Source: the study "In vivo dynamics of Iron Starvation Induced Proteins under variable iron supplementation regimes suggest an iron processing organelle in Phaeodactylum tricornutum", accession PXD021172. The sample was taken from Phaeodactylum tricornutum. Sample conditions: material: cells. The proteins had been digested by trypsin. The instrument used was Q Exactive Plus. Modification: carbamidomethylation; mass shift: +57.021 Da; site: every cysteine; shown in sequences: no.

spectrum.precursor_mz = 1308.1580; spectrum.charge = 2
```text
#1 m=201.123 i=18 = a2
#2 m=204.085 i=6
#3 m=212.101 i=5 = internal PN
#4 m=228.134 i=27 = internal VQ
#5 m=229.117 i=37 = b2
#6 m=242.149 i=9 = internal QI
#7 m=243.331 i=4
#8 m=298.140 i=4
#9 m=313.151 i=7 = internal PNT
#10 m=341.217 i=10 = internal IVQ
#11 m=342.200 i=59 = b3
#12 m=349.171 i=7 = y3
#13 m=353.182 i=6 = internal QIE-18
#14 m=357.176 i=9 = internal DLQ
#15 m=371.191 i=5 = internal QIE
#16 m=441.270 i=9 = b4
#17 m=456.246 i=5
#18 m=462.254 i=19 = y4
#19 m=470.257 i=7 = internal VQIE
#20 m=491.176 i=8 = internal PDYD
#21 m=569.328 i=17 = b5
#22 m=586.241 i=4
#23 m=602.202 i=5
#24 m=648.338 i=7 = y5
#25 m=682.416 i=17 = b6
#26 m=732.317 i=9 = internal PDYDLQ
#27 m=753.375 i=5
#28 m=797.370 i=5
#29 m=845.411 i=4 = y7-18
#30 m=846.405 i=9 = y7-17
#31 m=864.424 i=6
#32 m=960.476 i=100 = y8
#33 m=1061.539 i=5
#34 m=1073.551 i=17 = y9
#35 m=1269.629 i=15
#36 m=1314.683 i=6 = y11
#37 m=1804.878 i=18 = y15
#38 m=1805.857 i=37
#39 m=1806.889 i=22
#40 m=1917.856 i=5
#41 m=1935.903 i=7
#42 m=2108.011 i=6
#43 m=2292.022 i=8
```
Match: DLIVQIEPDYDLQIPNTWLSDK (0.90)
Modified residues: none
Formula: C119H183N27O39
Calculated mass: 2614.3166 Da
Error: -5.8 ppm
Matched intensity: 75%
Backbone bonds with an ion: 12 of 21
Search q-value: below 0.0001
Residues the ladder does not order: D1-L2, P8-D11, L12-Q13, P15-T17, S20-K22